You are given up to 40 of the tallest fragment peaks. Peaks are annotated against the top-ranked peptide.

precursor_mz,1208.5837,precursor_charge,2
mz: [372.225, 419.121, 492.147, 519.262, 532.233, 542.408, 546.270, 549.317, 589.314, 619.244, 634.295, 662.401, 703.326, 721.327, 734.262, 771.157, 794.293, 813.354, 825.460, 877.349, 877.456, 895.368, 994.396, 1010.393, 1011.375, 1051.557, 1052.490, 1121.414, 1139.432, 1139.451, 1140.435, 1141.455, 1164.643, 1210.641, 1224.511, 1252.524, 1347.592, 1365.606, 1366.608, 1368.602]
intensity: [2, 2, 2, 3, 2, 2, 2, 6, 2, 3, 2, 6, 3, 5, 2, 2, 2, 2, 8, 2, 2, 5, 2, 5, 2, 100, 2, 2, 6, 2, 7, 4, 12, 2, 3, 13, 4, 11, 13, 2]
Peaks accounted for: {"y_4+": 549.317, "y_5+ +L": 662.401, "y_6+ +Y": 825.460, "y_8+ +PE": 1051.557, "y_9+ +I": 1164.643, "b_4+": 519.262, "b_5+ +D": 634.295, "b_6+ +S": 721.327, "b_7+ +C(+71.04)": 895.368, "b_8+ +D": 1010.393, "b_9+ +E": 1139.432, "b_10+ +L": 1252.524, "b_11+ +I": 1365.606, "b_7-H2O+": 877.349, "b_9-H2O+": 1121.414, "b_11-H2O+": 1347.592, "internal C(+71.04)DE": 419.121, "b_9+ isotope": 1140.435, "b_11+ isotope": 1366.608}
Proposed peptides:
* (+27.99)-VFIMDSC(+71.04)DELIPEYLNFIR | 0.80
Neutral mass: 2415.153 Da

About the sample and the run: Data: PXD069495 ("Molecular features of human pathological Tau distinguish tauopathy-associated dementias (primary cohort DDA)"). The sample is from Homo sapiens. The sample: material: cerebral cortex; clinical group: Alzheimer disease; extract: sarkosyl-insoluble fraction. Peptides were produced with trypsin as the protease. Analysis was carried out on timsTOF Pro.